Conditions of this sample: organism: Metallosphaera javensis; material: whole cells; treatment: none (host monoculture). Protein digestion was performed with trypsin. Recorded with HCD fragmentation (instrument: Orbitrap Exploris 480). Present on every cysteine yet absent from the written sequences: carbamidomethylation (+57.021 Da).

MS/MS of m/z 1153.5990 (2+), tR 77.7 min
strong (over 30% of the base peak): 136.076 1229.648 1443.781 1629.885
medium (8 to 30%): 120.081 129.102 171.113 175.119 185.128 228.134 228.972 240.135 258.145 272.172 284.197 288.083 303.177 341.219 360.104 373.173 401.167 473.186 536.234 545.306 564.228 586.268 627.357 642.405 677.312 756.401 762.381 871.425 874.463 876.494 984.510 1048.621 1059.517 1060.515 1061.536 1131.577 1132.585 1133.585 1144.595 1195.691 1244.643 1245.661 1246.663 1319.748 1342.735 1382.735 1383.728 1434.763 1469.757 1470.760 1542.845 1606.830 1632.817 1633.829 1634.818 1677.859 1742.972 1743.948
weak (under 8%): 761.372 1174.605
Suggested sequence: N[Deamidated]GDLYISVTLPSLEVGTVGGGTR
Estimated confidence: 0.80
Other possibilities: something unlisted (confidence 0.20)
Fragment annotation:
- 175.119: y1
- 1132.585: y12
- 1229.648: y13
- 1342.735: y14
- 1443.781: y15
- 1542.845: y16
- 1629.885: y17
- 1742.972: y18
- 288.083: b3
- 401.167: b4
- 564.228: b5
- 677.312: b6
- 1174.605: b11
- 1060.515: b10-NH3
- 373.173: a4
- 536.234: a5
- 1144.595: prec-H2O++
- 240.135: int VGT-H2O
- 258.145: int VGT
- 136.076: immonium Y
- 1133.585: y12 M+1